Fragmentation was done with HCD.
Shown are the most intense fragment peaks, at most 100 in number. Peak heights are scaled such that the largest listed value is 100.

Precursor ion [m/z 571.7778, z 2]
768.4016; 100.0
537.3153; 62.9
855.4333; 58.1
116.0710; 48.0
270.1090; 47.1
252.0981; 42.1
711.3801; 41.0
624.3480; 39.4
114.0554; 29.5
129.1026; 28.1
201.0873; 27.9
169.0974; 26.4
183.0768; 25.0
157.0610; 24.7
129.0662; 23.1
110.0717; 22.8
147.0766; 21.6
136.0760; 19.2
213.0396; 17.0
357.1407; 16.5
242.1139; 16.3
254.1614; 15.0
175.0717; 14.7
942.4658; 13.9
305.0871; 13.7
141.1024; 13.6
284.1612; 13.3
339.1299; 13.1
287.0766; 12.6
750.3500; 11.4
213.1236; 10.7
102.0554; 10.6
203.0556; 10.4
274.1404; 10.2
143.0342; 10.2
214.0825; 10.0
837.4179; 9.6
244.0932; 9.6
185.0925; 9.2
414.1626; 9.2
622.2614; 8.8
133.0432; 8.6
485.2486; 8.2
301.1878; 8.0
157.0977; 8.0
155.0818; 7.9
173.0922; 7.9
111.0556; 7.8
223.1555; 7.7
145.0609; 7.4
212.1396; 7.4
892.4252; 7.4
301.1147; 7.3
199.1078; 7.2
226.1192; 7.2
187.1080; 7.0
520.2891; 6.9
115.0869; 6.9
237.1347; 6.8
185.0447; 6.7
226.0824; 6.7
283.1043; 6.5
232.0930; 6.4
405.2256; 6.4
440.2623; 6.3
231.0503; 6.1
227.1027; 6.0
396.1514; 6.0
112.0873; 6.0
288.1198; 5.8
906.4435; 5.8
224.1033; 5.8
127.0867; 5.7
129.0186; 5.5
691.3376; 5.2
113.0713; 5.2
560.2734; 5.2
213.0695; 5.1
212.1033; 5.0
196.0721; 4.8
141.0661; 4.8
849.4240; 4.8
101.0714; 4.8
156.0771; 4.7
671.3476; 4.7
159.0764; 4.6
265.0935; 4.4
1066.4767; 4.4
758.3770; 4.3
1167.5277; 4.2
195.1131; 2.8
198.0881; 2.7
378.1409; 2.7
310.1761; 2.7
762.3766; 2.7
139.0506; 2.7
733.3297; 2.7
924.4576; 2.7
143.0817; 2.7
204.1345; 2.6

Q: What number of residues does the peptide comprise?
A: 12 residues.

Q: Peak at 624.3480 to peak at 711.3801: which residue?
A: The step is 87.0321; serine (S) has residue mass 87.0320 and matches it.

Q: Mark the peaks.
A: 116.0710 [y1 +P], 187.1080 [y2 +A], 284.1612 [y3 +P], 440.2623 [y4 +R], 537.3153 [y5 +P], 624.3480 [y6 +S], 711.3801 [y7 +S], 768.4016 [y8 +G], 855.4333 [y9 +S], 942.4658 [y10 +S], 114.0554 [b1 +[+42.0106]-A], 201.0873 [b2 +S], 288.1198 [b3 +S], 169.0974 [y2-H2O], 520.2891 [y5-NH3], 837.4179 [y9-H2O], 924.4576 [y10-H2O], 183.0768 [b2-H2O], 270.1090 [b3-H2O], 357.1407 [b4-H2O], 414.1626 [b5-H2O], 173.0922 [a2], 145.0609 [int SG], 147.0766 [int SS-CO], 157.0610 [int SS-H2O], 157.0977 [int SP-CO], 175.0717 [int SS], 185.0925 [int SP], 214.0825 [int SSG-H2O], 232.0930 [int SSG], 254.1614 [int PR], 112.0873 [imm(R-NH3)]

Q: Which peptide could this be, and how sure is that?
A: [+42.0106]-ASSSGSSPRPAP - almost certain, 99%